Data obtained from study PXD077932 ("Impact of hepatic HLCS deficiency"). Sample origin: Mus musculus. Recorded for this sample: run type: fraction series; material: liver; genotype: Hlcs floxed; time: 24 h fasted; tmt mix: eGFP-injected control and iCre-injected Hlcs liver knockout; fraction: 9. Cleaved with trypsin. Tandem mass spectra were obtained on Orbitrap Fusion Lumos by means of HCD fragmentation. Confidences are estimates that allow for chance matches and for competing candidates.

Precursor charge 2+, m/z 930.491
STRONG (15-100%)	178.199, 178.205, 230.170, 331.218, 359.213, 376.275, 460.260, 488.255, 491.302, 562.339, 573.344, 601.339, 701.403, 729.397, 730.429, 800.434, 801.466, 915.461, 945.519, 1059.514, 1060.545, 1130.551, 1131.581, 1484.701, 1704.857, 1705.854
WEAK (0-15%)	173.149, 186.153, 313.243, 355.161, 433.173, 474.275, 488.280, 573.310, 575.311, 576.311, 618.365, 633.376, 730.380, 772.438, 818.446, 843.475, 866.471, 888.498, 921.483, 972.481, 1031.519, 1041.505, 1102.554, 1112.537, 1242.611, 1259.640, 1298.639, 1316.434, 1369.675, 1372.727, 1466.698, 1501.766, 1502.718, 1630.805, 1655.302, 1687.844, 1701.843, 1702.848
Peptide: (+229.16)-EELQAN(+0.98)GSAPAADK(+229.16) - 0.99
Modified residues: a TMT 6/10/11-plex tag on the N-terminus, deamidation on N6 and a TMT 6/10/11-plex tag on K14
Cleavages seen: 13 of 13
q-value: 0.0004
From protein: Myristoylated alanine-rich C-kinase substrate (Marcks, P26645)
Location: 56-69
Observed mass: 1858.967 Da
Stretches of unproven order: none
Peak annotations: 376.275 is y1; 491.302 is y2; 562.339 is y3; 633.376 is y4; 730.429 is y5; 801.466 is y6; 888.498 is y7; 945.519 is y8; 1060.545 is y9; 1131.581 is y10; 1259.640 is y11; 1372.727 is y12; 1501.766 is y13; 359.213 is b1; 488.255 is b2; 601.339 is b3; 729.397 is b4; 800.434 is b5; 915.461 is b6; 972.481 is b7; 1059.514 is b8; 1130.551 is b9; 1298.639 is b11; 1369.675 is b12; 1484.701 is b13; 474.275 is y2-NH3; 1242.611 is y11-NH3; 1041.505 is b8-H2O; 1112.537 is b9-H2O; 1466.698 is b13-H2O; 331.218 is a1; 460.260 is a2; 573.344 is a3; 701.403 is a4; 772.438 is a5; 1031.519 is a8; 1102.554 is a9; 921.483 is p-H2O++; 355.161 is PAAD internal; 230.170 is tag ion